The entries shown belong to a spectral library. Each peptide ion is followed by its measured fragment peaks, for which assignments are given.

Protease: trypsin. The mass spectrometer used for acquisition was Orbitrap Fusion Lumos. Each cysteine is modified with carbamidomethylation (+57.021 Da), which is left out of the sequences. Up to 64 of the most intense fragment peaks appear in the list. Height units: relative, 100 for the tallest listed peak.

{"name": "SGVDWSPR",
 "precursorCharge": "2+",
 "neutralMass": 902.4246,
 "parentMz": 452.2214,
 "ms2": [[101.071,6],[102.055,7],[112.087,5,"imm. R-NH3"],[117.066,9,"a2"],[120.081,15],[129.102,29,"int. GV-CO"],[130.050,6],[130.087,7],[136.076,66],[143.118,5],[145.061,18,"b2"],[145.097,12],[147.113,14],[157.097,7,"int. GV"],[157.133,8],[158.093,5,"y1-NH3"],[159.092,6,"imm. W"],[171.076,5],[171.113,4],[173.056,4],[173.092,9],[175.072,11],[175.119,37,"y1"],[185.165,7],[187.108,5,"int. VD-CO"],[187.144,5],[197.129,5],[199.108,7],[203.067,4],[207.113,6],[215.103,7,"int. VD"],[223.109,4],[226.120,4,"b3-H2O"],[235.145,11],[244.130,10,"b3"],[255.146,19,"y2-NH3"],[258.146,4],[272.125,6,"int. GVD"],[272.173,17,"y2"],[300.121,4],[315.203,5],[342.179,7,"y3-NH3"],[350.692,5],[359.158,5,"b4"],[359.205,30,"y3"],[359.696,4],[390.247,9],[417.210,5],[445.721,14],[445.885,5],[473.308,9],[518.305,8],[527.276,4,"y4-H2O"],[545.285,88,"y4"],[589.341,15],[618.346,5],[660.312,100,"y5"],[690.380,5],[692.324,4],[718.386,11],[731.429,7],[759.378,8,"y6"],[816.408,8,"y7"],[890.434,18]]}
Confidence in the match: almost certain, 99%